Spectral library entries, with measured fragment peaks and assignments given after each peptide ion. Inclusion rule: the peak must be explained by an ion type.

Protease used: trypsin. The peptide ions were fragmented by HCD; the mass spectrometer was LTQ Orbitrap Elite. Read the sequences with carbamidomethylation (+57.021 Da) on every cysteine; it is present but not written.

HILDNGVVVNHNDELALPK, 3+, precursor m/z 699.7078
129.103 417 y(1)-H2O
130.086 110 y(1)-NH3
147.113 350 y(1)
223.155 471 a(2)
226.155 132 y(2)-H2O
244.166 999 y(2)
251.151 410 b(2)
343.160 147 int(LDN)
346.224 100 b(3)-H2O
479.265 115 b(4)
518.767 118 y(9) 2+
650.329 159 b(6)
694.023 122 p-NH3 3+
749.391 204 b(7)
778.874 278 b(14) 2+
835.415 154 b(15) 2+
835.920 234 b(15) 2+ 13C
848.456 107 b(8)
870.930 245 b(16) 2+
915.460 160 y(17)-NH3 2+
923.988 115 y(17) 2+
924.484 189 y(17) 2+ 13C
How sure: almost certain

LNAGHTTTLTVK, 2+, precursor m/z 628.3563
129.102 999 y(1)-H2O
130.086 161 y(1)-NH3
147.113 488 y(1)
228.133 306 b(2)
228.170 145 y(2)-H2O
246.180 130 y(2)
347.229 124 y(3)
441.754 95 y(8)-H2O 2+
450.760 81 y(8) 2+
465.253 111 a(5)
470.263 72 y(9)-H2O 2+
479.272 122 y(9) 2+
493.253 122 b(5)
505.781 112 y(10)-H2O 2+
514.786 224 y(10) 2+
546.787 78 b(11)-NH3 2+
562.799 67 y(11)-H2O 2+
563.293 75 y(11)-NH3 2+
571.816 288 y(11) 2+
619.356 91 p-H2O 2+
619.847 250 p-NH3 2+
662.404 90 y(6)
763.459 246 y(7)
796.396 91 b(8)
900.508 105 y(8)
909.466 69 b(9)
957.524 198 y(9)
992.508 163 b(10)-H2O
1010.533 87 b(10)
How sure: almost certain

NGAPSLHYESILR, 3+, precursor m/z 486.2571
136.076 634 immonium Y
175.120 639 y(1)
243.110 464 b(3)
288.204 373 y(2)
405.558 488 y(10) 3+
459.247 857 y(7) 2+
488.319 540 y(4)
607.834 999 y(10) 2+
780.430 732 y(6)
917.497 636 y(7)
How sure: almost certain